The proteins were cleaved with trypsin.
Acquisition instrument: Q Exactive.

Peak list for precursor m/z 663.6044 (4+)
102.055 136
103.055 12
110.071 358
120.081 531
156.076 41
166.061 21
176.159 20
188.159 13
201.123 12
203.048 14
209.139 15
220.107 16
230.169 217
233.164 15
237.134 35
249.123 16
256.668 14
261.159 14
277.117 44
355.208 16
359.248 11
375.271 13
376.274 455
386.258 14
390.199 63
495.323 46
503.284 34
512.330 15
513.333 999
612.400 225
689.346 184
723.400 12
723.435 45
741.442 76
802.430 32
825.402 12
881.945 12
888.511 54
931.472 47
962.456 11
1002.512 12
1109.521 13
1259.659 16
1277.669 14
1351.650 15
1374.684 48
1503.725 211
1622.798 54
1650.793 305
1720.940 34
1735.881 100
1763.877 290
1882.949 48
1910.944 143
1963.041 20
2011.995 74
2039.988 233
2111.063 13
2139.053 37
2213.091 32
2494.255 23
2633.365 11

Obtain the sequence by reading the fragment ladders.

A neutral mass of 2650.388 Da follows from the precursor at m/z 663.6044 with charge 4+.

The y series goes from the C-terminus, and its starting value is water plus a proton (19.018):
y1 376.274: +357.256 = K(+229.16)
y2 513.333: +137.059 = H
y3 612.400: +99.067 = V
y4 741.442: +129.042 = E
y5 888.511: +147.069 = F
y(n) 1963.041: +1074.530 = a gap of unknown composition
The whole peptide (MH+) lies 688.35 above the last y ion, matching a gap of unknown composition

b ladder as read from the N-terminus, with a proton (1.007) as the base:
b1 390.199: +389.192 = C(+57.02) with the terminal +229.16
b2 503.284: +113.085 = L/I
b(n) 689.346: +186.062 = a gap that could be W, or A + D, or E + G
b(n) 802.430: +113.084 = L/I
b(n) 931.472: +129.042 = E
b(n) 1002.512: +71.040 = A
b(n) 1259.659: +257.147 = a gap that could be R + T
b(n) 1374.684: +115.025 = D
b(n) 1503.725: +129.041 = E
b(n) 1650.793: +147.068 = F
b(n) 1763.877: +113.084 = L/I
b(n) 1910.944: +147.067 = F
b(n) 2039.988: +129.044 = E
b(n) 2139.053: +99.065 = V
From the final b ion to the whole peptide (MH+ minus water): 494.33 = a gap that could be H + K(+229.16)

Reading, N- to C-terminus: (tmt)-C(cam)L<gap 186.062>LEA<gap 257.147>DEFLFEVHK(tmt) (unresolved stretches are given as masses). Mass does not tell L from I, so L stands for either.

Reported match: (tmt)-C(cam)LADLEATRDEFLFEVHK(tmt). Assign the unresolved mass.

AD accounts for the 186.062 gap (calc. 186.064).
TR accounts for the 257.147 gap (calc. 257.149).
The whole peptide comes to 2650.383 Da, against 2650.388 measured.

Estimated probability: 99%
Marked peaks: [(376.274, "y1"), (513.333, "y2"), (612.400, "y3"), (741.442, "y4"), (888.511, "y5"), (1963.041, "y14"), (390.199, "b1"), (503.284, "b2"), (689.346, "b4"), (802.430, "b5"), (931.472, "b6"), (1002.512, "b7"), (1259.659, "b9"), (1374.684, "b10"), (1503.725, "b11"), (1650.793, "b12"), (1763.877, "b13"), (1910.944, "b14"), (2039.988, "b15"), (2139.053, "b16"), (359.248, "y1-17"), (495.323, "y2-18"), (723.435, "y4-18"), (1622.798, "a12"), (1735.881, "a13"), (1882.949, "a14"), (2011.995, "a15"), (2111.063, "a16"), (209.139, "internal VH-28"), (233.164, "internal FL-28"), (237.134, "internal VH"), (249.123, "internal EF-28"), (261.159, "internal FL"), (277.117, "internal EF"), (102.055, "E immonium"), (110.071, "H immonium"), (120.081, "F immonium"), (230.169, "cleaved tag")]